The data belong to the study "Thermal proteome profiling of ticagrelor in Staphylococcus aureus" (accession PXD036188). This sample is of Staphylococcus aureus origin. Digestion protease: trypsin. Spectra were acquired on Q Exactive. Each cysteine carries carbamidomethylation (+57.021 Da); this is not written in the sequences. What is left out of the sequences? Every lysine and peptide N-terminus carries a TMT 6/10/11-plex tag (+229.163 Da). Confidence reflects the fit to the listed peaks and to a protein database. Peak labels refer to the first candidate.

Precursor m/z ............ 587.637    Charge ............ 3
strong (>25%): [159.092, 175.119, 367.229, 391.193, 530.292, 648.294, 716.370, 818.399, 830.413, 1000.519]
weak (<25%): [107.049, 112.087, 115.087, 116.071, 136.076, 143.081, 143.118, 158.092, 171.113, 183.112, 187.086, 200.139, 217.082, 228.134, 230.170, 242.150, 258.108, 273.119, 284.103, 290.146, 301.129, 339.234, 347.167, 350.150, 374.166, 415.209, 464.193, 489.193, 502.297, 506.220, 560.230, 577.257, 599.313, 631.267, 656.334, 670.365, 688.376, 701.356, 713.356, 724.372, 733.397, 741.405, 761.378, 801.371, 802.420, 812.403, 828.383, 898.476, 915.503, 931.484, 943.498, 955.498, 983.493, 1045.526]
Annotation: 112.087 -> R-NH3 immonium; 115.087 -> AA-CO internal; 136.076 -> Y immonium; 143.081 -> AA internal; 143.118 -> IG-CO internal; 158.092 -> y(1)-NH3; 159.092 -> W immonium; 171.113 -> IG internal; 175.119 -> y(1); 200.139 -> NI-CO internal; 217.082 -> DT internal; 228.134 -> NI internal; 230.170 -> tag ion; 242.150 -> GIA internal; 258.108 -> AAD internal; 273.119 -> y(2)-NH3; 290.146 -> y(2); 301.129 -> WN internal; 339.234 -> a(1); 350.150 -> YW internal; 367.229 -> b(1); 374.166 -> y(3)-NH3; 391.193 -> y(3); 464.193 -> YWN internal; 489.193 -> y(4)-NH3; 502.297 -> a(2); 506.220 -> y(4); 530.292 -> b(2); 560.230 -> y(5)-NH3; 577.257 -> y(5); 631.267 -> y(6)-NH3; 648.294 -> y(6); 688.376 -> a(3); 716.370 -> b(3); 761.378 -> y(7); 801.371 -> y(8)-NH3; 802.420 -> a(4); 812.403 -> b(4)-H2O; 818.399 -> y(8); 830.413 -> b(4); 915.503 -> a(5); 931.484 -> y(9); 943.498 -> b(5); 983.493 -> b(6)-NH3; 1000.519 -> b(6); 1045.526 -> y(10)
Peptide: HYWNIGIAADTDR
Chance of being right: 0.99
Modifications: only the fixed ones | Chemical formula: C76[13C]4H118N21[15N]O23 | Monoisotopic mass: 1759.8845 Da | Matched intensity: 90% | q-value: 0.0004 | Measured neutral mass: 1759.889 Da | Order taken from the database: none